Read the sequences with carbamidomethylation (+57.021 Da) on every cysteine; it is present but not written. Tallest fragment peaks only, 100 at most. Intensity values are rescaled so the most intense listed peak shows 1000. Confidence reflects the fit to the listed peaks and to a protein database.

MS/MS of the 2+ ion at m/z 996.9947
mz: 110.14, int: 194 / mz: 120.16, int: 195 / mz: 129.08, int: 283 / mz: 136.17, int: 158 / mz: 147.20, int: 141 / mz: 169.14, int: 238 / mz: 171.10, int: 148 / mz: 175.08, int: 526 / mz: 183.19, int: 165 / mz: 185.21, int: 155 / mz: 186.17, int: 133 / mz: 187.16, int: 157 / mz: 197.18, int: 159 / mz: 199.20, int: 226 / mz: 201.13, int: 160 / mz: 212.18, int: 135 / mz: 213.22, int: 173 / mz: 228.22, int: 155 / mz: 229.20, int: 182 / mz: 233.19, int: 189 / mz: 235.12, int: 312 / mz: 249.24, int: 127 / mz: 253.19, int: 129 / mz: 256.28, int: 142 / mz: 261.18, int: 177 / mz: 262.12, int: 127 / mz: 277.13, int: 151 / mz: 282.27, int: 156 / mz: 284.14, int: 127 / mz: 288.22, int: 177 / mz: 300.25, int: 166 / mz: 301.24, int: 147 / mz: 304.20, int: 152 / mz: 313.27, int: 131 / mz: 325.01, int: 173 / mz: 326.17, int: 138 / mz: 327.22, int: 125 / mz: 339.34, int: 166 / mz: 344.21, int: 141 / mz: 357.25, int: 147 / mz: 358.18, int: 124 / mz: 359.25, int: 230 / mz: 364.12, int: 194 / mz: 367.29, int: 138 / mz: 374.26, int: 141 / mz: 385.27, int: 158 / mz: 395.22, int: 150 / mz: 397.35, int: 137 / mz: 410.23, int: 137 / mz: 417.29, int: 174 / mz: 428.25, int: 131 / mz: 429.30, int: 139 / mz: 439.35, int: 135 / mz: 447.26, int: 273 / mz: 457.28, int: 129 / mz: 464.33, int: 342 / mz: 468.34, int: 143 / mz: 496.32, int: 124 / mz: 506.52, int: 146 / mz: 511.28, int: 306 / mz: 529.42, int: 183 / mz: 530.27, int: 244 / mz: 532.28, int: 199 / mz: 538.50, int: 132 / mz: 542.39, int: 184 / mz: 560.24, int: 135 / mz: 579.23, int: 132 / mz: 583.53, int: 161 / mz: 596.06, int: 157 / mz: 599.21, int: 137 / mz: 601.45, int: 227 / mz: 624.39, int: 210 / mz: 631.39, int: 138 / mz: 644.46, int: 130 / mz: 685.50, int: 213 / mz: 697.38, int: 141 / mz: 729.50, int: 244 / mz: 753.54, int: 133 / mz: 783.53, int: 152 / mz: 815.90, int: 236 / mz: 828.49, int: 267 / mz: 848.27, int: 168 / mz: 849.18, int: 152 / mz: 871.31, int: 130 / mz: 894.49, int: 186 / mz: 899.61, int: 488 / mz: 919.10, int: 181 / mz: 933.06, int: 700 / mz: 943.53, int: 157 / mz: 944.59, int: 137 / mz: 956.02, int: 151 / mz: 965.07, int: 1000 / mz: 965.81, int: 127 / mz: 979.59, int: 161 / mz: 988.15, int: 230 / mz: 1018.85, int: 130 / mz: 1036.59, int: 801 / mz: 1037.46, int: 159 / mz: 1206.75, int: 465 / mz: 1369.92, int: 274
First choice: M[+15.9949]SEM[+15.9949]IYGIHAVQALLER
Conf.: firm
Mods: oxidation on M1 and oxidation on M4
Calculated mass: 1991.9809 Da
Mass error: -3.0 ppm
Explained intensity: 30%
Backbone bonds with an ion: 14 of 16
Peaks accounted for: y1+ at 175.08, y2+ at 304.20, y3+ at 417.29, y4+ at 530.27, y5+ at 601.45, y6+ at 729.50, y7+ at 828.49, y8+ at 899.61, y9+ at 1036.59, y11+ at 1206.75, y12+ at 1369.92, y12++ at 685.50, b2+ at 235.12, b3+ at 364.12, b4+ at 511.28, b5+ at 624.39, a1+ at 120.16, prec-H2O++ at 988.15, imm(H) at 110.14, imm(Y) at 136.17, y9+ iso1 at 1037.46

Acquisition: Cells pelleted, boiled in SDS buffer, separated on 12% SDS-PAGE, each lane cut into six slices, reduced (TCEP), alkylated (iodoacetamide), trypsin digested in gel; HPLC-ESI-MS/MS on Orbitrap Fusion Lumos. Experimental condition: organism: Salmonella enterica serovar Typhimurium; material: cells; medium: M9CA medium with glucose. Digestion enzyme: trypsin. Mass spectrometer: Orbitrap Fusion Lumos. The fragment scans are low resolution (about ±0.5 m/z).